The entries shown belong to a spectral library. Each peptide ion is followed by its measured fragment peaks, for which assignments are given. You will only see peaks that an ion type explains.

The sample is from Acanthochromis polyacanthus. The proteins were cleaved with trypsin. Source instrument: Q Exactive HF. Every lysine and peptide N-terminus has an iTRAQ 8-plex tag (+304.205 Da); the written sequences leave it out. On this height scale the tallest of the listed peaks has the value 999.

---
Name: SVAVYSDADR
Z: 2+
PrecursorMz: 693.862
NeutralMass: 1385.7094
mass_to_charge: [136.075, 158.093, 175.119, 361.183, 392.242, 491.316, 562.349, 661.423, 726.303, 825.370, 896.411, 995.479]
i: [90, 113, 999, 564, 280, 129, 249, 172, 106, 89, 193, 153]
assignment: ["imm. Y", "y1-NH3+", "y1+", "y3+", "b1+", "b2+", "b3+", "b4+", "y6+", "y7+", "y8+", "y9+"]
Estimated probability: 0.99

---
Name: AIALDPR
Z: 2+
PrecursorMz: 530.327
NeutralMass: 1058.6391
mass_to_charge: [112.087, 158.092, 175.119, 254.161, 255.145, 272.172, 305.210, 348.252, 376.248, 461.341, 489.332, 560.368, 673.457, 788.479]
i: [28, 32, 285, 32, 73, 999, 63, 19, 220, 21, 78, 54, 22, 113]
assignment: ["imm. R-NH3", "y1-NH3+", "y1+", "y2-H2O+", "y2-NH3+", "y2+", "whole tag", "a1+", "b1+", "a2+", "b2+", "b3+", "b4+", "b5+"]
Estimated probability: 0.99

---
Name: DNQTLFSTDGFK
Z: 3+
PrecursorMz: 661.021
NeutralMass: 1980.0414
mass_to_charge: [305.211, 420.238, 451.316, 534.282, 598.385, 655.407, 745.376, 763.387, 770.435, 858.457, 871.481, 876.471, 958.514, 1023.542]
i: [337, 295, 999, 188, 162, 384, 461, 481, 199, 110, 110, 460, 114, 104]
assignment: ["whole tag", "b1+", "y1+", "b2+", "y2+", "y3+", "b4-H2O+", "b4+", "y4+", "b5-H2O+", "y5+", "b5+", "y6+", "b6+"]
Estimated probability: 0.99

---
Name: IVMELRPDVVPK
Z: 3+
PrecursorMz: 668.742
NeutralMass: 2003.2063
mass_to_charge: [102.055, 305.210, 390.301, 418.295, 451.316, 517.365, 548.370, 614.388, 629.860, 746.505, 777.449]
i: [119, 418, 154, 804, 456, 233, 999, 109, 153, 109, 185]
assignment: ["imm. E", "whole tag", "a1+", "b1+", "y1+", "b2+", "y2+", "y8++", "b8++", "y4+", "b4+"]
Estimated probability: 0.99

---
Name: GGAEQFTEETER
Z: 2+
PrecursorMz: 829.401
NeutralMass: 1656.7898
mass_to_charge: [175.119, 231.095, 362.231, 405.209, 419.252, 462.293, 490.291, 534.252, 619.333, 747.396, 764.344, 894.460, 911.411, 1039.464, 1124.546, 1168.515, 1239.546, 1296.571]
i: [999, 118, 530, 388, 222, 124, 255, 310, 295, 300, 150, 146, 211, 191, 122, 119, 112, 225]
assignment: ["y1+", "int. TE", "b1+", "y3+", "b2+", "a3+", "b3+", "y4+", "b4+", "b5+", "y6+", "b6+", "y7+", "y8+", "b8+", "y9+", "y10+", "y11+"]
Estimated probability: 0.99

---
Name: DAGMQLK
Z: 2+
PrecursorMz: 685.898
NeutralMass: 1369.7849
mass_to_charge: [104.053, 305.210, 420.237, 451.316, 491.272, 548.295, 564.402, 651.343, 679.334, 779.401, 807.397, 880.523, 920.475, 951.549]
i: [130, 227, 999, 474, 166, 198, 134, 46, 183, 45, 417, 44, 188, 138]
assignment: ["imm. M", "whole tag", "b1+", "y1+", "b2+", "b3+", "y2+", "a4+", "b4+", "a5+", "b5+", "y5+", "b6+", "y6+"]
Estimated probability: 0.99